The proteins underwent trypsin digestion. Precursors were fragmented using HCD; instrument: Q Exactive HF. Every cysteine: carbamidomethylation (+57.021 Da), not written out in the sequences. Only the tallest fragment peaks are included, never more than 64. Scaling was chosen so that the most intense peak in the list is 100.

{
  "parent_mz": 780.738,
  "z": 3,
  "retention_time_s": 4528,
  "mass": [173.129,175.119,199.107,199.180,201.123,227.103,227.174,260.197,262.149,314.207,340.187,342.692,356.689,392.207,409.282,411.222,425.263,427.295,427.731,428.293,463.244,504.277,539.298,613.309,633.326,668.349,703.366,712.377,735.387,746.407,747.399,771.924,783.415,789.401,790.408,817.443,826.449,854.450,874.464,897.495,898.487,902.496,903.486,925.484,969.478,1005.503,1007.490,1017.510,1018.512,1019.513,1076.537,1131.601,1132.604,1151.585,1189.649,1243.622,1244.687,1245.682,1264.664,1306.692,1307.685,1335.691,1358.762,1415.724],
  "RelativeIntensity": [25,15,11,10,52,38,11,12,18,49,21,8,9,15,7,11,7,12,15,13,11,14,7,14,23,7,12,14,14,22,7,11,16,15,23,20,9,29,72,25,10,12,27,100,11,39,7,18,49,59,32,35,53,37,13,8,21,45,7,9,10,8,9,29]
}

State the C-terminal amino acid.
R (arginine).

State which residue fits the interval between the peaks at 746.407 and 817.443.
The gap equals 71.036 and corresponds to alanine (A), which has a residue mass of 71.037.

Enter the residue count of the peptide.
A total of 22 residues.

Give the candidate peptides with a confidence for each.
1. RDVQNVAAAPELAMGALELESR (firm, 99%)

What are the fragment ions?
175.12 y1 | 199.11 internal PE-CO | 227.10 internal PE | 262.15 y2 | 340.19 internal PEL | 356.69 b6++ | 392.21 b7++ | 411.22 internal APEL | 427.73 b8++ | 463.24 b9++ | 504.28 y4 | 613.31 b5 | 633.33 y5 | 668.35 b13++ | 712.38 b6 | 746.41 y6 | 783.42 b7 | 789.40 b16-NH3++ | 817.44 y7 | 826.45 a8 | 854.45 b8 | 874.46 y8 | 897.50 a9 | 925.48 b9 | 1005.50 y9 | 1076.54 y10 | 1151.59 b11 | 1264.66 b12 | 1335.69 b13 | 1415.72 y13